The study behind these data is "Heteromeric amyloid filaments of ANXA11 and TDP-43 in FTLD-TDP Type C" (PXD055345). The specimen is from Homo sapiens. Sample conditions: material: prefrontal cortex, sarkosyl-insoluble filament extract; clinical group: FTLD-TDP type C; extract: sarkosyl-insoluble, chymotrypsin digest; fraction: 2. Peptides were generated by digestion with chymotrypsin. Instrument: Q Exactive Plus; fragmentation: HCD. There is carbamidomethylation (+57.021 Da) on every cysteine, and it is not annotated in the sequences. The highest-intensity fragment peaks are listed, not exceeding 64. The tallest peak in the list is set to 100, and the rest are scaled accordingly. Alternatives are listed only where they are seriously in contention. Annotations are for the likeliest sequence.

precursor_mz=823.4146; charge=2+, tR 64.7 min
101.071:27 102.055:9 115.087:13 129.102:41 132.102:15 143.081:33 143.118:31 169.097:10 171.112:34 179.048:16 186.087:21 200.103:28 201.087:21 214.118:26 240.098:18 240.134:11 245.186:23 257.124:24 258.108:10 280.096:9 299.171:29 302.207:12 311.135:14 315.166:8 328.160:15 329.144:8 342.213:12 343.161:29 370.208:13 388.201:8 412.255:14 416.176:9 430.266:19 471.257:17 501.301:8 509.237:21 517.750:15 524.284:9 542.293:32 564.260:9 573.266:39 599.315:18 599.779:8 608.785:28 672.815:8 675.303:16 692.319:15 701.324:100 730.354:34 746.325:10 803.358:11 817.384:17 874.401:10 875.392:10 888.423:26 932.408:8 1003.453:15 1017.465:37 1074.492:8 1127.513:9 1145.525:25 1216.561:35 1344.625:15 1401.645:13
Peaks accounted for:
m/z 132.102: y1
m/z 245.186: y2
m/z 302.207: y3
m/z 430.266: y4
m/z 501.301: y5
m/z 143.081: b2
m/z 214.118: b3
m/z 343.161: b4
m/z 471.257: b5
m/z 542.293: b6
m/z 599.315: b7
m/z 730.354: b8
m/z 817.384: b9
m/z 888.423: b10
m/z 1017.465: b11
m/z 509.237: b11++
m/z 1145.525: b12
m/z 573.266: b12++
m/z 1216.561: b13
m/z 608.785: b13++
m/z 1344.625: b14
m/z 672.815: b14++
m/z 1401.645: b15
m/z 701.324: b15++
m/z 412.255: y4-H2O
m/z 524.284: b6-H2O
m/z 1127.513: b12-H2O
m/z 564.260: b12-H2O++
m/z 599.779: b13-H2O++
m/z 692.319: b15-H2O++
m/z 115.087: a2
m/z 315.166: a4
m/z 143.118: internal GL-CO
m/z 171.112: internal GL
m/z 186.087: internal QG
m/z 200.103: internal QA
m/z 201.087: internal AE
m/z 240.098: internal EQ-H2O
m/z 257.124: internal AQG
m/z 258.108: internal EQ
m/z 299.171: internal QGL
m/z 311.135: internal AEQ-H2O
m/z 328.160: internal QAQ
m/z 329.144: internal AEQ
m/z 370.208: internal AQGL
m/z 388.201: internal KAGM
m/z 416.176: internal SAEQ
m/z 101.071: Q immonium
m/z 102.055: E immonium
Leading candidate: AAAEKAGMSAEQAQGLL, 99%
Chemical formula: C68H116N20O25S | Error: +0.3 ppm | Bonds covered: 15 of 16 | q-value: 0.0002 | Protein: Glutathione S-transferase kappa 1 (GSTK1, Q9Y2Q3) | Position in protein: 140-156 | Stretches of unproven order: none